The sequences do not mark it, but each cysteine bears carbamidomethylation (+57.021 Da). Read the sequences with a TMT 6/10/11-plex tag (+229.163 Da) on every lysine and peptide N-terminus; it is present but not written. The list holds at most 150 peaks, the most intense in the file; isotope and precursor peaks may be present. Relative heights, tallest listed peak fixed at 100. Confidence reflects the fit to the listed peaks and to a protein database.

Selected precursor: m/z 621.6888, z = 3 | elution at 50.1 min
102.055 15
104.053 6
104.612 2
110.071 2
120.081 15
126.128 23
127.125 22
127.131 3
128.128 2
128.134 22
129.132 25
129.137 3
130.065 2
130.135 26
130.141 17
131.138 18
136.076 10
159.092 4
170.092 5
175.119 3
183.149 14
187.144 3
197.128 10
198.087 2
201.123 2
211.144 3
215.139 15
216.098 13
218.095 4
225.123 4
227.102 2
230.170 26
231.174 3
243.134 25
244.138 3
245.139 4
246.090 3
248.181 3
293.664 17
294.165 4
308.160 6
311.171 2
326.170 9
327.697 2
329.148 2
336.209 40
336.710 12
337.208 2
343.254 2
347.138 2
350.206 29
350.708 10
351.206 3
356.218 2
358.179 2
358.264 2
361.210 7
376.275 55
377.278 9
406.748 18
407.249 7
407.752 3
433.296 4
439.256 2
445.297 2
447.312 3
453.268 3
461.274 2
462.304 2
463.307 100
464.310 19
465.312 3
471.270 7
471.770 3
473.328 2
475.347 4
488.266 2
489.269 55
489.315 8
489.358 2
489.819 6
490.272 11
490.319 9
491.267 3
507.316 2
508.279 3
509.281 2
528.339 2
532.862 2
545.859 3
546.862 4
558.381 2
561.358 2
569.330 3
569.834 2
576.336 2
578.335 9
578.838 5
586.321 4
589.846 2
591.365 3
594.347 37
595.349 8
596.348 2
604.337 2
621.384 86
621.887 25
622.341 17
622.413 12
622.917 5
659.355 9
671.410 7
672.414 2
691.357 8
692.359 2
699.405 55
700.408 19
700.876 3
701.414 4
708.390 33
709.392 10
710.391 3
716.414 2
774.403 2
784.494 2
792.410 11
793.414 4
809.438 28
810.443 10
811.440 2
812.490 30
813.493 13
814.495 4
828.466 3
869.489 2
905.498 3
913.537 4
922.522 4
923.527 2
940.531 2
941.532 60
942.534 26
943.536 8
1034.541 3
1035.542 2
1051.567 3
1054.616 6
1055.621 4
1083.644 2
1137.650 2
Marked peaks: 376.275 is y1, 463.307 is y2, 594.347 is y3, 708.390 is y4, 809.438 is y5, 922.522 is y6, 1051.567 is y7, 361.210 is b1, 489.269 is b2, 586.321 is b3, 699.405 is b4, 812.490 is b5, 941.532 is b6, 1054.616 is b7, 358.264 is y1-H2O, 445.297 is y2-H2O, 576.336 is y3-H2O, 792.410 is y5-NH3, 905.498 is y6-NH3, 1034.541 is y7-NH3, 1137.650 is b8-H2O, 461.274 is a2, 671.410 is a4, 784.494 is a5, 913.537 is a6, 183.149 is internal PI-CO, 187.144 is internal IT-CO, 197.128 is internal IT-H2O, 198.087 is internal TN-H2O, 211.144 is internal PI, 215.139 is internal IT, 216.098 is internal TN, 218.095 is internal NM-CO, 225.123 is internal LE-H2O, 243.134 is internal LE, 246.090 is internal NM, 347.138 is internal TNM, 356.218 is internal ILE, 453.268 is internal PILE, 102.055 is immonium E, 104.053 is immonium M, 230.170 is intact tag, 126.128 is reporter ion, 127.125 is reporter ion, 127.131 is reporter ion, 128.128 is reporter ion, 128.134 is reporter ion, 129.132 is reporter ion, 129.137 is reporter ion, 130.135 is reporter ion, 130.141 is reporter ion, 131.138 is reporter ion, 231.174 is intact tag 13C, 244.138 is internal LE 13C, 377.278 is y1 13C, 464.310 is y2 13C, 465.312 is y2 13C2, 595.349 is y3 13C, 596.348 is y3 13C2, 672.414 is a4 13C, 700.408 is b4 13C, 701.414 is b4 13C2, 709.392 is y4 13C, 710.391 is y4 13C2, 793.414 is y5-NH3 13C, 810.443 is y5 13C, 811.440 is y5 13C2, 813.493 is b5 13C, 814.495 is b5 13C2, 923.527 is y6 13C, 942.534 is b6 13C, 943.536 is b6 13C2, 1035.542 is y7-NH3 13C, 1055.621 is b7 13C
Likeliest peptide: MQPILEITNMSK
Reliability: 0.99
Explained intensity: 65% | Bonds covered: 11 of 11 | Organism: Oceanidesulfovibrio marinus | Order not fixed by the main ion series: none

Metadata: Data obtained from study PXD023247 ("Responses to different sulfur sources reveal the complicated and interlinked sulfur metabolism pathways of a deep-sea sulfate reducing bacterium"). Species sampled: Oceanidesulfovibrio marinus. Conditions of this sample: run type: fraction series; strain: CS1; material: cells. Digestion enzyme: trypsin. Which instrument and fragmentation? Q Exactive Plus and HCD.